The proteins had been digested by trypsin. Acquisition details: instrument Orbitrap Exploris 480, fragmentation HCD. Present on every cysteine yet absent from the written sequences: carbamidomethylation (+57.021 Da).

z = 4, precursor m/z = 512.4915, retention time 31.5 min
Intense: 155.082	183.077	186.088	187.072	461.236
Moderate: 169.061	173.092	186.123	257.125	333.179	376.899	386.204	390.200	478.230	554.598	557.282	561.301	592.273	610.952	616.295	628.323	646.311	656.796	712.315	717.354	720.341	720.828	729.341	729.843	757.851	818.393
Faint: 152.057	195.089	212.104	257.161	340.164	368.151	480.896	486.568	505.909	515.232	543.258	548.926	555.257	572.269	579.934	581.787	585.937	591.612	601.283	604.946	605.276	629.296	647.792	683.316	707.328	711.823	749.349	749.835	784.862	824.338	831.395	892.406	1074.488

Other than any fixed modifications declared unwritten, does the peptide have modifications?
None.

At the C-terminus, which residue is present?
G, that is, glycine.

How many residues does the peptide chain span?
20 amino acid residues.

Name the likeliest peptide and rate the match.
EAGQFGHDIHHTAGQAGKEG - confident

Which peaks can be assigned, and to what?
| m/z | ion |
|---|---|
| 173.09 | a2 |
| 183.08 | b2-H2O |
| 186.09 | int GQ |
| 186.12 | int GK |
| 187.07 | y2-H2O |
| 195.09 | int GH |
| 257.13 | int AGQ |
| 257.16 | int AGK |
| 333.18 | y3 |
| 368.15 | b4-H2O |
| 386.20 | int AGKE |
| 390.20 | y4 |
| 461.24 | y5 |
| 478.23 | y10++ |
| 486.57 | y14+++ |
| 515.23 | b5-H2O |
| 554.60 | y16+++ |
| 572.27 | b17+++ |
| 616.30 | y18+++ |
| 629.30 | y7-NH3 |
| 646.31 | y7 |
| 656.80 | b12-H2O++ |
| 717.35 | y8 |
| 720.34 | y14-H2O++ |
| 720.83 | b14-H2O++ |
| 729.34 | y14++ |
| 729.84 | b14++ |
| 749.35 | y15-NH3++ |
| 757.85 | y15++ |
| 784.86 | b15-H2O++ |
| 818.39 | y9 |
| 824.34 | b8-H2O |
| 831.40 | y16++ |
| 1074.49 | b10-H2O |

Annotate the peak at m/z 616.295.
m/z 616.295 is labelled y18+++, which refers to the last 18 residues (GQFGHDIHHTAGQAGKEG), charge 3+.

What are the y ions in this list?
y3, y4, y5, y7, y8, y9, y10, y14, y15, y16 and y18.

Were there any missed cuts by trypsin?
1 missed: after K18.